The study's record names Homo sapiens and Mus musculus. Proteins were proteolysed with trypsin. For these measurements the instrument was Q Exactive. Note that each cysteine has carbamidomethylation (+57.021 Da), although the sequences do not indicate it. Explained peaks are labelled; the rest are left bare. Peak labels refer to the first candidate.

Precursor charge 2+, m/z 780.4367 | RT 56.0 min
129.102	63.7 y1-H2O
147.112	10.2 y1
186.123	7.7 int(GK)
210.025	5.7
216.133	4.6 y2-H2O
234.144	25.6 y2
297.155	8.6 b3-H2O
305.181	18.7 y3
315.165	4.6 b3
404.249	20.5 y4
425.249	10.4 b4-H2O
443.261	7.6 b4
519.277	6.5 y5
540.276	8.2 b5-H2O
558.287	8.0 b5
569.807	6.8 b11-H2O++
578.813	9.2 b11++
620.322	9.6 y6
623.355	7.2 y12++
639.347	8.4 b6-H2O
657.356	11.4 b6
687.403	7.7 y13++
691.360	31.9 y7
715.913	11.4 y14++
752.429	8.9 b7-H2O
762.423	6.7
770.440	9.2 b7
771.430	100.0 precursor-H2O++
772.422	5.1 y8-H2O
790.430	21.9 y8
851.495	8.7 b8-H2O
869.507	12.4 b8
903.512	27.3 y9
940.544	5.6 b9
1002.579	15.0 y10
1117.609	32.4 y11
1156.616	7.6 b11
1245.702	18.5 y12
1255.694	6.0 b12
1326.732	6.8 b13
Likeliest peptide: EGKKDVLVATDVASK [0.99]
Elemental formula: C67H118N18O24
Explained intensity: 98%
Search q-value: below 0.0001
Neutral mass: 1558.859 Da
Residues the ladder does not order: none